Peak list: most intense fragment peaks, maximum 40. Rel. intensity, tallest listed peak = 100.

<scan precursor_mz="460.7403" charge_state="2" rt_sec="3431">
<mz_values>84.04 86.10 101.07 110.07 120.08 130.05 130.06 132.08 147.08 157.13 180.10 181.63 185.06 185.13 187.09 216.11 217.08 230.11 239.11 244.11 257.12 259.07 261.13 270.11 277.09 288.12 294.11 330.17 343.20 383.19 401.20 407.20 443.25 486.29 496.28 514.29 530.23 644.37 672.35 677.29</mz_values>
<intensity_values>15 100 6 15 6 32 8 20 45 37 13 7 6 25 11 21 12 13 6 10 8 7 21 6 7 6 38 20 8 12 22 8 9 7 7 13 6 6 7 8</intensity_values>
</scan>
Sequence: LASEILM(+15.99)Q [99%]
Modified residues: oxidation on M7
Chemical formula: C39H69N9O14S
Monoisotopic mass: 919.4685 Da
Precursor mass error: -2.6 ppm
Share of listed intensity explained: 75%
Bond coverage: 5 of 7
Species: Arabidopsis thaliana
Precursor neutral mass: 919.466 Da
Labelled peaks: 84.04 E-H2O immonium, 86.10 L/I immonium, 101.07 Q immonium, 130.05 y1-NH3, 147.08 y1, 157.13 a2, 185.13 b2, 217.08 int. SE, 230.11 y2-CH4SO, 261.13 int. LM(+15.99), 270.11 int. ASE-H2O, 277.09 y2-NH3, 288.12 int. ASE, 294.11 y2, 330.17 int. SEI, 343.20 y3-CH4SO, 383.19 b4-H2O, 401.20 b4, 407.20 y3, 443.25 int. SEIL, 486.29 a5, 496.28 b5-H2O, 514.29 b5, 672.35 y6-CH4SO

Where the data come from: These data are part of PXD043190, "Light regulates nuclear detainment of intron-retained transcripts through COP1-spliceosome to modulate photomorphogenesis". The sample analysed here came from Arabidopsis thaliana. Digested with trypsin. Which instrument and fragmentation? Orbitrap Fusion and HCD.